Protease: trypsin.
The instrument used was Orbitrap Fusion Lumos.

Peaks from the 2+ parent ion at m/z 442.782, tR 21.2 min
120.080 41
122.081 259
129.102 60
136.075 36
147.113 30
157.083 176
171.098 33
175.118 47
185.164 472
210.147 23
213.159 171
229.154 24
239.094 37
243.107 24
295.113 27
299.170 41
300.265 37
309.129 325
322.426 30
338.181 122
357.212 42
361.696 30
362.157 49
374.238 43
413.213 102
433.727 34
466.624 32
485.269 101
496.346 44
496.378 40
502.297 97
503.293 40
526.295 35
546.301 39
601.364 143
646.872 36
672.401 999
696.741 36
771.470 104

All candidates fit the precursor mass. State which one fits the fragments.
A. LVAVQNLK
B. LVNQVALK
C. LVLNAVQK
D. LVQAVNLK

Choice A, LVAVQNLK. Count the b and y ions that match: 7 for A, 4 for B, 5 for C and 5 for D.

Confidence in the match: almost certain, 99%
Fragment matches: y1 +K = 147.113, y3 +NL = 374.238, y4 +Q = 502.297, y5 +V = 601.364, y6 +A = 672.401, y7 +V = 771.470, b2 +LV = 213.159, y1-H2O = 129.102, y3-NH3 = 357.212, y4-NH3 = 485.269, a2 = 185.164, internal QN = 243.107, internal AVQ = 299.170, internal AVQN = 413.213